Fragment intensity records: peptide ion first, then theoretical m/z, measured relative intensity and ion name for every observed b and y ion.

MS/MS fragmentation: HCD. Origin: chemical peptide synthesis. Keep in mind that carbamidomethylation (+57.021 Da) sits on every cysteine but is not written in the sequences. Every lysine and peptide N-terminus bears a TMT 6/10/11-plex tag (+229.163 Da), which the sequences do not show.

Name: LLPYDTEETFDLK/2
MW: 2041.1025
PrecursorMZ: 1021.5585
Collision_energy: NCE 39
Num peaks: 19
343.254 999 b1
376.276 260 y1
456.338 609 b2
489.360 480 y2
553.391 10 b3
604.387 80 y3
716.454 20 b4
751.455 60 y4
831.481 110 b5
852.503 60 y5
932.529 10 b6
981.545 30 y6
1061.572 20 b7
1110.588 20 y7
1190.614 10 b8
1211.636 50 y8
1326.663 20 y9
1553.757 10 b11
1586.779 50 y11

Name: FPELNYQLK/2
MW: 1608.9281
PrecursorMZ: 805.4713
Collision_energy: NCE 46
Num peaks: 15
376.276 679 y1
377.239 999 b1
474.291 90 b2
489.360 430 y2
603.334 509 b3
617.418 180 y3
716.418 140 b4
780.482 120 y4
830.461 220 b5
894.525 60 y5
993.524 40 b6
1007.609 30 y6
1121.583 20 b7
1136.651 10 y7
1233.704 30 y8

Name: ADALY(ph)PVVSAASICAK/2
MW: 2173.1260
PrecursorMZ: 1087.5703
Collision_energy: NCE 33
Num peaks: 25
301.207 190 b1
376.276 370 y1
416.234 999 b2
447.313 180 y2
487.271 460 b3
600.355 609 b4
607.344 410 y3
720.428 130 y4
807.460 230 y5
843.385 969 b5
878.497 180 y6
940.438 20 b6
949.534 160 y7
1036.566 410 y8
1039.506 180 b7
1135.634 160 y9
1138.575 180 b8
1234.703 40 y10
1331.755 739 y11
1367.681 80 b11
1574.785 110 y12
1687.869 60 y13
1758.906 120 y14
1798.865 30 b15
1873.933 30 y15

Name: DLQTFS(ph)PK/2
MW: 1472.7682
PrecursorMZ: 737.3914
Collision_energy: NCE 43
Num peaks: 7
345.197 999 b1
376.276 549 y1
458.281 330 b2
473.328 649 y2
586.340 400 b3
687.387 150 b4
834.456 70 b5

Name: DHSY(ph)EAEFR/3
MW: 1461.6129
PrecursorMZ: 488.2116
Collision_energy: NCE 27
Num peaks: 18
175.119 200 y1
241.632 380 b2^2+
285.148 400 b3^2+
322.187 869 y2
345.197 200 b1
406.663 589 b4^2+
451.230 230 y3
471.184 739 b5^2+
491.189 999 y7^2+
506.702 549 b6^2+
522.267 430 y4
559.719 90 y8^2+
569.288 80 b3
571.224 659 b7^2+
644.758 30 b8^2+
651.310 559 y5
894.339 280 y6
981.371 100 y7

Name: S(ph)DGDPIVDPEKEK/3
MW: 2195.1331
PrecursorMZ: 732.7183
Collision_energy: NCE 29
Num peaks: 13
376.276 80 y1
397.169 20 b1
431.792 40 y3^2+
505.318 20 y2
512.195 40 b2
544.839 999 y5^2+
602.353 50 y6^2+
651.887 20 y7^2+
684.244 160 b4
756.956 230 y9^2+
842.980 30 y11^2+
1088.672 20 y5
1108.476 70 b8

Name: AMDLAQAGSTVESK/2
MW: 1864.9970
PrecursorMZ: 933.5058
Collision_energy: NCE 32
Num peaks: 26
301.207 270 b1
376.276 210 y1
432.248 170 b2
463.308 400 y2
547.275 999 b3
592.350 260 y3
660.359 350 b4
691.419 100 y4
731.396 370 b5
792.466 110 y5
859.455 370 b6
879.498 100 y6
930.492 230 b7
936.520 360 y7
987.513 90 b8
1007.557 300 y8
1074.545 60 b9
1135.616 180 y9
1175.593 40 b10
1206.653 190 y10
1274.661 50 b11
1319.737 220 y11
1403.704 80 b12
1434.764 60 y12
1490.736 20 b13
1565.804 60 y13

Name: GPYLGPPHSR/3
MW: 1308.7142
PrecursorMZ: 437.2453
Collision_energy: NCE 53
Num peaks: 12
175.119 160 y1
200.109 30 y3^2+
248.635 10 y4^2+
262.151 120 y2
287.192 999 b1
384.244 130 b2
399.210 70 y3
496.263 150 y4
547.308 230 b3
593.315 20 y5
650.337 10 y6
660.392 20 b4

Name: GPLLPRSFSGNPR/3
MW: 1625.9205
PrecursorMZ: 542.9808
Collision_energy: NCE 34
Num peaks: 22
175.119 170 y1
272.172 170 y2
287.192 180 b1
339.172 10 y6^2+
384.244 30 b2
432.287 310 b6^2+
443.236 90 y4
475.803 70 b7^2+
497.328 799 b3
509.265 160 y9^2+
530.268 190 y5
549.337 40 b8^2+
565.807 40 y10^2+
592.853 60 b9^2+
610.413 629 b4
621.364 190 b10^2+
622.349 50 y11^2+
670.875 170 y12^2+
677.337 130 y6
678.385 999 b11^2+
726.912 130 b12^2+
764.369 270 y7

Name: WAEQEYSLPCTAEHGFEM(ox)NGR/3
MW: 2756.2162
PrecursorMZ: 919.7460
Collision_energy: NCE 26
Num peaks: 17
482.209 214 y8^2+
616.329 71 b3
632.772 71 y11^2+
744.388 143 b4
761.314 999 y13^2+
817.856 143 y14^2+
826.351 285 y7
873.430 285 b5
963.410 143 y8
966.443 214 b14^2+
994.954 71 b15^2+
1036.494 71 b6
1092.453 71 y9
1123.526 214 b7
1133.010 71 b17^2+
1236.610 357 b8
1521.621 143 y13

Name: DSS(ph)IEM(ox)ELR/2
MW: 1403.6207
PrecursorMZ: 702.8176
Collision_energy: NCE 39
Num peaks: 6
175.119 709 y1
288.203 999 y2
345.197 470 b1
417.246 80 y3
432.229 110 b2
841.354 70 b5